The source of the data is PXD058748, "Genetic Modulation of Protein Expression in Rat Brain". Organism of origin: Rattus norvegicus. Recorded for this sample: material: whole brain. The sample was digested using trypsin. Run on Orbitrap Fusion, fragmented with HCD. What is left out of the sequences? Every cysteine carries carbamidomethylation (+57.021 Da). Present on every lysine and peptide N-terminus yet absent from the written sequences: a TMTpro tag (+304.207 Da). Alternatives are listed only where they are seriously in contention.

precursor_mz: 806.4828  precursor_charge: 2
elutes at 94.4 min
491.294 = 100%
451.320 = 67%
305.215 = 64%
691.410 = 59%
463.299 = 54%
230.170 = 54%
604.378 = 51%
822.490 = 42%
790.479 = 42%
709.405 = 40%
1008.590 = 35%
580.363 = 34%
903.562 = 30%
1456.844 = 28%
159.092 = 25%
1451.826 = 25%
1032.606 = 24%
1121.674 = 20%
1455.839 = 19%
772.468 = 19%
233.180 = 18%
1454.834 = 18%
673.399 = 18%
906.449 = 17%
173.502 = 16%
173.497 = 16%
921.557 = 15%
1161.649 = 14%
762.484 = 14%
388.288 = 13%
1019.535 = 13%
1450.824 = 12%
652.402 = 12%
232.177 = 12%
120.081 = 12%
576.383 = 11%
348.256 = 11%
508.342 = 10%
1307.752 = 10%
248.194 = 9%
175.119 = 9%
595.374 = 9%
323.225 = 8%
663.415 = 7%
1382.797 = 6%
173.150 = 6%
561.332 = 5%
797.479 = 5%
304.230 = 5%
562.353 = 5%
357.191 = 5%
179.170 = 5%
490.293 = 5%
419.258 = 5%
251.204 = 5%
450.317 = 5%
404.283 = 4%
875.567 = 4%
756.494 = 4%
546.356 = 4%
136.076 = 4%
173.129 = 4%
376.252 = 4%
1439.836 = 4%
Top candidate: WLSVLEEK [0.99]
Chemical formula: C63[13C]14H124N12[15N]4O20
Precursor error: -1.1 ppm
Share of listed intensity explained: 65%
Bonds covered: 7 of 7
Protein match: Acetoacetyl-CoA synthetase (Aacs, Q9JMI1)
Protein's organism: Rattus norvegicus
Observed mass: 1610.951 Da
Order not shown by the fragments: none
Fragment annotation: b1 491.294 | y1 451.320 | intact tag 305.215 | b3 691.410 | a1 463.299 | b2 604.378 | y4 822.490 | b4 790.479 | y3 709.405 | y6 1008.590 | y2 580.363 | b5 903.562 | immonium W 159.092 | b6 1032.606 | y7 1121.674 | b4-H2O 772.468 | b3-H2O 673.399 | y5 921.557 | b7 1161.649 | a4 762.484 | a2 576.383 | a3 663.415 | prec-H2O 2+ 797.479 | y2-H2O 562.353 | a5 875.567